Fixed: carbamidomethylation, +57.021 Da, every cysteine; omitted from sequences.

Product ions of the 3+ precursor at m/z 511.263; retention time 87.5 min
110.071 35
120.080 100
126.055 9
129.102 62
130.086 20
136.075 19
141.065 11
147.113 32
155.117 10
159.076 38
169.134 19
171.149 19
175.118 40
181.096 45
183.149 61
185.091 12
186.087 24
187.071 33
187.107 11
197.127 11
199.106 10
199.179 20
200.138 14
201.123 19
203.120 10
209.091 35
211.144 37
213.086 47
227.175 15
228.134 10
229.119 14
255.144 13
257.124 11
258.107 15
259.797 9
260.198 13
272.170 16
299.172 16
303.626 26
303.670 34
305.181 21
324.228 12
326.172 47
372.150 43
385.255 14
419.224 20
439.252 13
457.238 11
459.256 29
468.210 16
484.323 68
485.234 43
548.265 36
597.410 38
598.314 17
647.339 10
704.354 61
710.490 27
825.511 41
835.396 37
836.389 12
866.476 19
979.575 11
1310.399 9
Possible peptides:
1) DAANILVMGVENSAK (confident, 99%)
Elemental formula: C64H110N18O23S
Cleavages seen: 12 of 14
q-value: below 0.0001
Precursor neutral mass: 1530.767 Da
Residues the ladder does not order: D1-A2, S13-A14
Peaks accounted for: 129.102 y1-H2O+; 130.086 y1-NH3+; 147.113 y1+; 159.076 a2+; 187.071 b2+; 200.138 y2-H2O+; 201.123 y2-NH3+; 257.124 internal AAN; 258.107 b3+; 299.172 internal ANI; 305.181 y3+; 372.150 b4+; 419.224 y4+; 457.238 a5+; 468.210 b5-NH3+; 485.234 b5+; 548.265 y5+; 598.314 b6+; 647.339 y6+; 704.354 y7+; 835.396 y8+
Apparently also in the isolation window: VPDLIVIPR, charge 2, m/z 511.32; its peaks: 175.118 y1+; 197.127 b2+; 272.170 y2+; 385.255 y3+; 484.323 y4+; 597.410 y5+; 710.490 y6+; 825.511 y7+

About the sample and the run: Species in the dataset: Caenorhabditis elegans and Homo sapiens. Digestion of the proteins employed trypsin. Instrument: Q Exactive HF (fragmentation by HCD).